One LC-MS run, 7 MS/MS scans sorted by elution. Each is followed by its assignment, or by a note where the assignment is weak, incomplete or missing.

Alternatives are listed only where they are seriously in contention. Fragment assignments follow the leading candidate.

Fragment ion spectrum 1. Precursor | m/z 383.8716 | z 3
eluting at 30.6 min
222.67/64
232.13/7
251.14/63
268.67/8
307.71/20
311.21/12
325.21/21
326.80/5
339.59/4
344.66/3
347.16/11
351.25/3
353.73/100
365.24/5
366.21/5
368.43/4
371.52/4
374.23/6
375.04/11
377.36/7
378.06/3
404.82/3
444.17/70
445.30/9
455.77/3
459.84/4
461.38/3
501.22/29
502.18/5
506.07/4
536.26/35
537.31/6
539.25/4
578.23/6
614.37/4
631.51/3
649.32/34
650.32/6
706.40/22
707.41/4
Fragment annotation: 232.13 is y2 | 347.16 is y3 | 444.17 is y4 | 222.67 is y4 2+ | 501.22 is y5 | 251.14 is y5 2+ | 614.37 is y6 | 307.71 is y6 2+ | 536.26 is b4 | 268.67 is b4 2+ | 649.32 is b5 | 325.21 is b5 2+ | 706.40 is b6 | 353.73 is b6 2+ | 459.84 is b8 2+ | 445.30 is y4 isotope | 502.18 is y5 isotope | 537.31 is b4 isotope | 650.32 is b5 isotope | 707.41 is b6 isotope
Best candidate: (cam)-VHIEIGPDGR (0.55) / VH(cam)IEIGPDGR (0.10) / other (0.35)

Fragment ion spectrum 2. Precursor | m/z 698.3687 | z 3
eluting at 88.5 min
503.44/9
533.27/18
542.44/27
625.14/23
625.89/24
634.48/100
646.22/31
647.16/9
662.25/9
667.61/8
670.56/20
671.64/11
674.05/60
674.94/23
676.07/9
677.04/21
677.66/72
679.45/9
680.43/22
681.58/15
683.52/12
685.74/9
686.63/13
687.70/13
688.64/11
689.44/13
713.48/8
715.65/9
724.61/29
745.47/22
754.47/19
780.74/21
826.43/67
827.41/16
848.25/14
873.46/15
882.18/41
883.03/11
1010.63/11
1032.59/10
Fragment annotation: 533.27 is y4 | 646.22 is y5 | 745.47 is y6 | 873.46 is y7 | 542.44 is y9 2+ | 634.48 is y11 2+ | 713.48 is b6 | 826.43 is b7 | 1010.63 is b9 | 724.61 is b13 2+ | 647.16 is y5 isotope | 827.41 is b7 isotope
Best candidate: (cam)-KLDPDSIPSPIQVIENDR (0.25) / other (0.75)

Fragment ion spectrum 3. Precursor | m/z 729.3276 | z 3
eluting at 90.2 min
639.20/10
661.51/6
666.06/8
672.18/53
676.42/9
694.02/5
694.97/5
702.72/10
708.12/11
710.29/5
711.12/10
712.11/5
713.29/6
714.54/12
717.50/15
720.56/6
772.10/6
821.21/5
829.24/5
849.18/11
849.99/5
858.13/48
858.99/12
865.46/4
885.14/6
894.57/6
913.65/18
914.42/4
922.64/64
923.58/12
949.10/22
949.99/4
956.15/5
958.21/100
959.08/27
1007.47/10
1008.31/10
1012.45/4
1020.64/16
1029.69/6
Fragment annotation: 865.46 is y8 | 1012.45 is y9 | 858.13 is y15 2+ | 922.64 is y16 2+ | 958.21 is y17 2+ | 639.20 is y17 3+ | 1007.47 is y18 2+ | 672.18 is y18 3+ | 661.51 is b12 2+ | 956.15 is b18 2+ | 1020.64 is b19 2+ | 949.10 is y17-H2O 2+
Best candidate: GDVAEGDLIEHFSQFGAVEK and a calcium ion in place of two protons (+37.947 Da), position not fixed by the fragments (0.40) / other (0.60)

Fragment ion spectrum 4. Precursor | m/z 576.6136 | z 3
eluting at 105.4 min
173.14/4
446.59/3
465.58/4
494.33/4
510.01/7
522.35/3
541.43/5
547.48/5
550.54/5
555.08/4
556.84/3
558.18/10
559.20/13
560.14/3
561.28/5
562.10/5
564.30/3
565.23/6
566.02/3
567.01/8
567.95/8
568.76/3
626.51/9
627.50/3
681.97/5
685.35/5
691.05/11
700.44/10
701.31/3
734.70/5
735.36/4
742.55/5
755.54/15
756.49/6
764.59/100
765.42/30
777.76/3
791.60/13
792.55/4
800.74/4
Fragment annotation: 550.54 is y9 2+ | 691.05 is y12 2+ | 764.59 is y13 2+ | 700.44 is b7 | 791.60 is b14 2+ | 755.54 is y13-H2O 2+ | 173.14 is a2 | 701.31 is b7 isotope
Best candidate: SIFEGGATELYYVLK, carrying a potassium ion in place of a proton (+37.956 Da) at an undetermined site (0.40) / other (0.60)

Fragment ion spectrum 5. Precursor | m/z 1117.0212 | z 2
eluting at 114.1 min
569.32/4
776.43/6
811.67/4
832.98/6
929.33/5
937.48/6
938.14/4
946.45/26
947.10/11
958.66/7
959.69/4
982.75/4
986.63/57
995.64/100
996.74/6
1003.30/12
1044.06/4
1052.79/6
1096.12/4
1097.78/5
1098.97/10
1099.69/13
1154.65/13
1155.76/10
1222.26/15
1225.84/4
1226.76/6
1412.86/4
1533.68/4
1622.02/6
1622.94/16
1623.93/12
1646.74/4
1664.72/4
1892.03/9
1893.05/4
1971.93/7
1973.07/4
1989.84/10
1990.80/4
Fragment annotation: no ion series assigned
Best candidate: no peptide assigned

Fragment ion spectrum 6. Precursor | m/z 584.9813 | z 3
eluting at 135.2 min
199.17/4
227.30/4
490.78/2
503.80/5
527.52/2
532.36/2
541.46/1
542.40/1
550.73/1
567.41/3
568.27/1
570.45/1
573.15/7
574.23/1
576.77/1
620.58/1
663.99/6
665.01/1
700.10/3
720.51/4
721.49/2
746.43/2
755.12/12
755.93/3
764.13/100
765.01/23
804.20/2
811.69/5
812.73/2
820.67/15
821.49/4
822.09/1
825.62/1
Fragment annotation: no ion series assigned
Best candidate: not identified

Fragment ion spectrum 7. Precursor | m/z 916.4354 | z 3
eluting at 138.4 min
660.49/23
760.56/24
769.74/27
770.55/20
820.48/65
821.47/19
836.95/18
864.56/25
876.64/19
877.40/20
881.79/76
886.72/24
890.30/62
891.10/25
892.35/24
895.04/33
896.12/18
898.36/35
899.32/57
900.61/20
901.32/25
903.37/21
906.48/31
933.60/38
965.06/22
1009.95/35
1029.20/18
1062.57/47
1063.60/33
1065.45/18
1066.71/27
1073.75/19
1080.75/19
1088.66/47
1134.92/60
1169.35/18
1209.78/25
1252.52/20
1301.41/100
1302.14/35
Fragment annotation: 660.49 is y6 | 820.48 is y7 | 933.60 is y8 | 1062.57 is y9 | 1209.78 is y10 | 1134.92 is y19 2+ | 1301.41 is b22 2+ | 900.61 is b8-H2O | 821.47 is y7 isotope | 1063.60 is y9 isotope
Best candidate: FFNAPLEVTEENFFEIC(cam)DELGVK (0.90)
Monoisotopic mass: 2746.2836 Da
Mass error: +0.3 ppm
Intensity explained: 33%
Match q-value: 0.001
Order taken from the database: F1-A4, P5-F13, D18-V22

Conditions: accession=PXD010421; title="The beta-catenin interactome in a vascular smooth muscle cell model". The biological source of the sample is Rattus norvegicus. NP-40 lysates immunoprecipitated with anti-beta-catenin or rabbit serum on agarose beads, ammonium hydroxide elution, DTT/iodoacetamide, trypsin digestion; nanoLC C18 60 min gradient, Orbitrap Elite, CID MS/MS in ion trap. The sample: strain: A10 (ATCC CRL-1476); material: aortic vascular smooth muscle cells; medium: high glucose DMEM with 10% fetal bovine serum; treatment: anti-beta-catenin antibody pull-down; extract: immunoprecipitate eluate. enzyme=trypsin. Mass spectrometer LTQ Orbitrap Elite, fragmentation CID. Fragments were measured at unit resolution, so match them within 0.5 m/z.